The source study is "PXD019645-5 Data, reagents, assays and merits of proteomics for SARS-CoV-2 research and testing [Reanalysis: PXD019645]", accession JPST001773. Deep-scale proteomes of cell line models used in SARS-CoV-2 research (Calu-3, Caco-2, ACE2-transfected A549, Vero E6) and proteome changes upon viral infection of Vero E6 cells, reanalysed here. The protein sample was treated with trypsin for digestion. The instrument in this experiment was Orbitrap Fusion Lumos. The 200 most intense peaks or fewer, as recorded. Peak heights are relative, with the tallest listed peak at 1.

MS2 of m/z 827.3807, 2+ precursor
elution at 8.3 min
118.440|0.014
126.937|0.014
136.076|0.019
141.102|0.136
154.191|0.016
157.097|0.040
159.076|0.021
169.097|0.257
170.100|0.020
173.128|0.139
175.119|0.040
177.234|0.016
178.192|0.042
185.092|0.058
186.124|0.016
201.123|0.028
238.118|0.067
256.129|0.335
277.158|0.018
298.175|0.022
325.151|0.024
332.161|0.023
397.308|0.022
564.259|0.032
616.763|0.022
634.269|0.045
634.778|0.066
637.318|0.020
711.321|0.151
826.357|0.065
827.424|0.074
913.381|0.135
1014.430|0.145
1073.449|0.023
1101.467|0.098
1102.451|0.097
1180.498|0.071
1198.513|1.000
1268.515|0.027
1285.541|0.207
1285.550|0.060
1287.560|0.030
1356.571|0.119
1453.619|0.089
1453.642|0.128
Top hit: SLPASPSTSDFC[Carbamidomethyl]QTR - very strong, 99%
Modifications: carbamidomethylation on C12
Formula: C68H108N20O26S
Theoretical neutral mass: 1652.7464 Da
Bond coverage: 10 of 14
Annotated peaks: 1198.513 is y10; 256.129 is PAS internal; 169.097 is PA internal; 711.321 is y5; 1014.430 is y8; 173.128 is a2; 141.102 is PA-CO internal; 913.381 is y7; 1453.642 is y13; 1356.571 is y12; 1101.467 is y9; 1180.498 is y10-H2O; 238.118 is PAS-H2O internal; 1285.550 is y11; 185.092 is SP internal; 634.269 is y11-H2O(2+); 157.097 is SP-CO internal; 175.119 is y1; 564.259 is y4; 201.123 is b2; 1268.515 is y11-NH3; 298.175 is b3; 159.076 is AS internal; 170.100 is PA internal iso1